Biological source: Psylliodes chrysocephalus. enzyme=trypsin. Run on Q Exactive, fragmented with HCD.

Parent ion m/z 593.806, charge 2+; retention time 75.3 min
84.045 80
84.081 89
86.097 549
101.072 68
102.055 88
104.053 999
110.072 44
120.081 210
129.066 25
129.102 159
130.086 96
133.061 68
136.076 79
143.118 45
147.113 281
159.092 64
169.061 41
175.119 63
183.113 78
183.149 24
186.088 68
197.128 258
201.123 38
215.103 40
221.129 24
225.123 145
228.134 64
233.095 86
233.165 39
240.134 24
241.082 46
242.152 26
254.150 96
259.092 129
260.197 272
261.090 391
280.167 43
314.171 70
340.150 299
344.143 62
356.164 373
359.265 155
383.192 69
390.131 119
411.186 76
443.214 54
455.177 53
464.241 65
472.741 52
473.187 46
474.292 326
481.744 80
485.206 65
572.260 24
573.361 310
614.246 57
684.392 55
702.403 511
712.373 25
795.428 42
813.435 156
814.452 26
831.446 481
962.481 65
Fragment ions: 147.113 = y1; 260.197 = y2; 359.265 = y3; 474.292 = y4; 573.361 = y5; 702.403 = y6; 831.446 = y7; 962.481 = y8; 481.744 = y8 2+; 225.123 = b2; 356.164 = b3; 485.206 = b4; 614.246 = b5; 129.102 = y1-H2O; 130.086 = y1-NH3; 684.392 = y6-H2O; 813.435 = y7-H2O; 472.741 = y8-H2O 2+; 84.045 = a1; 197.128 = a2; 215.103 = VD internal; 233.095 = ME-CO internal; 241.082 = EE-H2O internal; 259.092 = EE internal; 261.090 = ME internal; 314.171 = VDV internal; 344.143 = EVD internal; 390.131 = MEE internal; 443.214 = EVDV internal; 473.187 = EEVD internal; 84.081 = immonium K-NH3; 86.097 = immonium L/I; 101.072 = immonium Q; 102.055 = immonium E; 104.053 = immonium M
Shortlist: {"(-17.03)-QLMEEVDVLK": 0.99}
Modifications: cyclisation to pyroglutamate on the N-terminus
Formula: C52H87N11O18S
Calculated monoisotopic mass: 1185.5951 Da
Share of listed intensity explained: 79%
Bonds covered: 8 of 9
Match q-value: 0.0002
From protein: BRO1 domain-containing protein (PSYICH_LOCUS7960, A0A9P0CPY3)
Location: 389-398
Taxon: Psylliodes chrysocephalus